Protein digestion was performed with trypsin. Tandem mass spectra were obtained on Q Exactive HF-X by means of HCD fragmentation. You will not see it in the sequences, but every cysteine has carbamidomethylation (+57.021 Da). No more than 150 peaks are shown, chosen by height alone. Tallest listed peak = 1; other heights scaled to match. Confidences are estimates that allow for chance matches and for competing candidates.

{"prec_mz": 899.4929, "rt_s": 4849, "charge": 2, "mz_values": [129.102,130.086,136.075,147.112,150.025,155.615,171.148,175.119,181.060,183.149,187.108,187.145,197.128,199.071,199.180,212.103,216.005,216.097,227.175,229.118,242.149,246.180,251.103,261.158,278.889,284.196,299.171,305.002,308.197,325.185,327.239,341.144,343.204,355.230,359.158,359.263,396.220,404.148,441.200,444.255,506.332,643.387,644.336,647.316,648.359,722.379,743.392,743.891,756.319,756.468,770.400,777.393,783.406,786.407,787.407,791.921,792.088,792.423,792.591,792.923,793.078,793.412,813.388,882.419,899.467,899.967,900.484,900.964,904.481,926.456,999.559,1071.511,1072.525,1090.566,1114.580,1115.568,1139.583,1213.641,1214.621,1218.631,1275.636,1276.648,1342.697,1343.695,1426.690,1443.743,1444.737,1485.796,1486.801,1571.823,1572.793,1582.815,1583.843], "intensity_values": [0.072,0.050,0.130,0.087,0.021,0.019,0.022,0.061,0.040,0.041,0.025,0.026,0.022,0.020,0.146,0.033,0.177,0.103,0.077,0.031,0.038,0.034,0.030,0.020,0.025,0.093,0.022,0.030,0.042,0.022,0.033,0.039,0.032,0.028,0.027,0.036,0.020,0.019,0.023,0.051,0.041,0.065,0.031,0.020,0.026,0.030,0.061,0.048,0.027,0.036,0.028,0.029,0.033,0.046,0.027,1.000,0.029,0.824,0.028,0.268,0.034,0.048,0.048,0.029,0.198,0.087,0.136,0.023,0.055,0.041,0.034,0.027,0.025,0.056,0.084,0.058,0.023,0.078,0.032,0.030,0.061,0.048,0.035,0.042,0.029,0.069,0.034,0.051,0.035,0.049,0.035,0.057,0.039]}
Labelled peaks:
  147.112 y1
  246.180 y2
  359.263 y3
  506.332 y4
  643.387 y5
  756.468 y6
  999.559 y8
  1114.580 y9
  1213.641 y10
  1342.697 y11
  1443.743 y12
  722.379 y12++
  1571.823 y14
  786.407 y14++
  227.175 b2
  284.196 b3
  355.230 b4
  129.102 y1-H2O
  130.086 y1-NH3
  777.393 y14-H2O++
  1275.636 b12-NH3
  199.180 a2
  327.239 a4
  242.149 internal-LGA
  1276.648 b12-NH3 isotope
  1343.695 y11 isotope
  1444.737 y12 isotope
Leading candidate: ILGATEVDNEIHFLVK
Reliability: 99%
Other possibilities: -
PTMs: none | Monoisotopic mass: 1796.9672 Da | Mass error: +2.2 ppm | Explained intensity: 23% | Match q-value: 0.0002 | Stretches of unproven order: N9-E10